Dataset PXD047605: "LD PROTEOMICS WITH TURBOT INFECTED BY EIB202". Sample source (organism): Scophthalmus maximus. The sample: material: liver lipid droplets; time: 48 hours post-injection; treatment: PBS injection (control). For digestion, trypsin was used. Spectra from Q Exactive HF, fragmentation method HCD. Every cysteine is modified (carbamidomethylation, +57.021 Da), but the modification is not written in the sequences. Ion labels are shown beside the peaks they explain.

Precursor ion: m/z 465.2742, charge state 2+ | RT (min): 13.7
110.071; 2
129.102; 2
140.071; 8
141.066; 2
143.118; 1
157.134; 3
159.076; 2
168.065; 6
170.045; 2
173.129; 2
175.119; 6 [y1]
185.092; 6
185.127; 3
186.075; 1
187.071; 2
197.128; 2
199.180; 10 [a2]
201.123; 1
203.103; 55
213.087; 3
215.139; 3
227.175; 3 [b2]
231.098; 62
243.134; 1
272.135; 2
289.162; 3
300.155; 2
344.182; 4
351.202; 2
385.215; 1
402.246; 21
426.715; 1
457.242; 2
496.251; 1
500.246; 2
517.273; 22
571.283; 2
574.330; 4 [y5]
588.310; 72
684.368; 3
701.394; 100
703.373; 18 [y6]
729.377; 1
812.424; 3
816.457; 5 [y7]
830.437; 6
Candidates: {"IIETQGLR": "90%"}
Modified residues: none
Theoretical neutral mass: 928.5342 Da
Precursor mass error: -0.4 ppm
Bonds covered: 4 of 7
Order not fixed by the main ion series: T4-L7
Apparently also in the isolation window: TEIADLNR (2+), giving b2 231.10, y2 289.16, b3 344.18, y3 402.25, y4 517.27, y5 588.31, y6 701.39, y7 830.44